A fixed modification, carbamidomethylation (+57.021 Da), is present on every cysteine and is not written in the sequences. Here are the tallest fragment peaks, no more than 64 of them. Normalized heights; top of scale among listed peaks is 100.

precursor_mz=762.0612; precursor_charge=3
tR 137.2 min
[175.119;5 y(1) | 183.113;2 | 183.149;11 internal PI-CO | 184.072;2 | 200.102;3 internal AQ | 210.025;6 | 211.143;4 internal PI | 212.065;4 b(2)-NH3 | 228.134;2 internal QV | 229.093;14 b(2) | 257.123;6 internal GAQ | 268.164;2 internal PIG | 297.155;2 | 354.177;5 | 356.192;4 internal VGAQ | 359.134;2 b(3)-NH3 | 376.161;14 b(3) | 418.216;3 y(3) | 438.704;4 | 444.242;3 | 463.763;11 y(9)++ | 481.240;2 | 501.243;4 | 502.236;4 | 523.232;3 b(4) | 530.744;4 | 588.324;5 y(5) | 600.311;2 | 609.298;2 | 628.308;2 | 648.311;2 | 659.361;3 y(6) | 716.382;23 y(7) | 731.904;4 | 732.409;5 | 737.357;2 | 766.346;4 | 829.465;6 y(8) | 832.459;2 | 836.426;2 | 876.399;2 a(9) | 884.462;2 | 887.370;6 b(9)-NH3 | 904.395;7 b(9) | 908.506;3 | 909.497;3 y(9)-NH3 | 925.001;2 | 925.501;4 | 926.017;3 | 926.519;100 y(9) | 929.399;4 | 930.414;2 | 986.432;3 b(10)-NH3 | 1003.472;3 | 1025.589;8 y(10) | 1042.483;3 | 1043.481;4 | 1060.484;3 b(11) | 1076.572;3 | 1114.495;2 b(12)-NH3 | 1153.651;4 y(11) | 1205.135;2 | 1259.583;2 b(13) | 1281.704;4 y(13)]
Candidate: NNFFGGN[Ammonia-loss]GIVGAQVPIGAGLGWR
Assignment confidence: 70%
Next best: none
Measured neutral mass: 2283.162 Da

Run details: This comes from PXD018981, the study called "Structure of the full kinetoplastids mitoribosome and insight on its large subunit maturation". Organisms in this study: Leishmania tarentolae and Trypanosoma cruzi cruzi. Proteins were proteolysed with trypsin. Mass spectrometer used: Q Exactive.